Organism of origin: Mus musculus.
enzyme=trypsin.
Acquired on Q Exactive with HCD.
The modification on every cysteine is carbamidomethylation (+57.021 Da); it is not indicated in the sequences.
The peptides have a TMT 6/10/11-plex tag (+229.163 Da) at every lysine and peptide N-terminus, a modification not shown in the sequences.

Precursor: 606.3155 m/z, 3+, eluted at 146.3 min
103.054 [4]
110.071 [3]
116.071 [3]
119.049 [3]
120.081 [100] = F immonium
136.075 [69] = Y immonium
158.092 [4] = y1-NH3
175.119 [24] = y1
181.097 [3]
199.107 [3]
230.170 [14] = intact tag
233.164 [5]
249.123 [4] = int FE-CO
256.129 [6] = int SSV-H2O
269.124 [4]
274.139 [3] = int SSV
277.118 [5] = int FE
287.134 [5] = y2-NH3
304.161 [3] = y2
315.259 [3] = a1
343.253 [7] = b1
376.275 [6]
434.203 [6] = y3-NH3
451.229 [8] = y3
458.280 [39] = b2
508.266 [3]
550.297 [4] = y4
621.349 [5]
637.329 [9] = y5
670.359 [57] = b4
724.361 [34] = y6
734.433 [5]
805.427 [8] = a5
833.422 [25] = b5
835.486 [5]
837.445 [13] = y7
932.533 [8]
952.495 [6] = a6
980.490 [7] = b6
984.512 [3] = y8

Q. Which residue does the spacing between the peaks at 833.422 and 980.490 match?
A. Taking the difference yields 147.068, in agreement with phenylalanine (F), residue mass 147.068.

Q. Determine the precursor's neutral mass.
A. Mass (neutral) 1815.925 Da, computed as (m/z − 1.00728) × 3.

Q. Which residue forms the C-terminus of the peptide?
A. R, arginine.

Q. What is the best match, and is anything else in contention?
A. LDPDYFISSVFER
Match confidence: high, 99%